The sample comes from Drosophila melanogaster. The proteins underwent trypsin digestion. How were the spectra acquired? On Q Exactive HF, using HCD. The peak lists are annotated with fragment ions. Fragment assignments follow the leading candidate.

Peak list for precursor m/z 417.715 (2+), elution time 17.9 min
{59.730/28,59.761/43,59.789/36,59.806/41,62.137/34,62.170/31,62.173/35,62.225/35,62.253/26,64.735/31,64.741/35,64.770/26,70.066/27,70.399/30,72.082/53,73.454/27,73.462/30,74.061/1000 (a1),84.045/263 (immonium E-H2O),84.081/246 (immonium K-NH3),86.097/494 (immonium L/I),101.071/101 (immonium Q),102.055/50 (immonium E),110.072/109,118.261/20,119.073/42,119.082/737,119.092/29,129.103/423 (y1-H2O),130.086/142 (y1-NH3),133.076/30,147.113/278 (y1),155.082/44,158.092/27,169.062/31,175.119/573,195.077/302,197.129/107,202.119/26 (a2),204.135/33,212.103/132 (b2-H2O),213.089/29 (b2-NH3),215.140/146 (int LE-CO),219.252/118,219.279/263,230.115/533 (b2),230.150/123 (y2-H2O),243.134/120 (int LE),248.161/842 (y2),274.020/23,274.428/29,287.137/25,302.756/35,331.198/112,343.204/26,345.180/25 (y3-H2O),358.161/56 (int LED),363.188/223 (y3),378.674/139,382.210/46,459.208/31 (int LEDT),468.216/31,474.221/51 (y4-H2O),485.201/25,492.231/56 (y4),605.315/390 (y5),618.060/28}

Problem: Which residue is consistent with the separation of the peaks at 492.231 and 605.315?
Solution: gap=113.084; residue=leucine or isoleucine (L/I); residue mass=113.084

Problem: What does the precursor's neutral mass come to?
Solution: 833.415 Da, which is the difference m/z − 1.00728 multiplied by 2.

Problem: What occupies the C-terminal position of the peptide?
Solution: Lysine (K)

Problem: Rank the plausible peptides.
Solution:
1. TQLEDTK (secure)

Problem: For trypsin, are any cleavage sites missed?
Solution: No site was missed.

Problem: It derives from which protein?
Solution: Myosin heavy chain, muscle (Mhc, P05661), residues 1309 to 1315 (not unique: other genes encoding it, 1).

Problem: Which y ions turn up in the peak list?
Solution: y1, y2, y3, y4 and y5.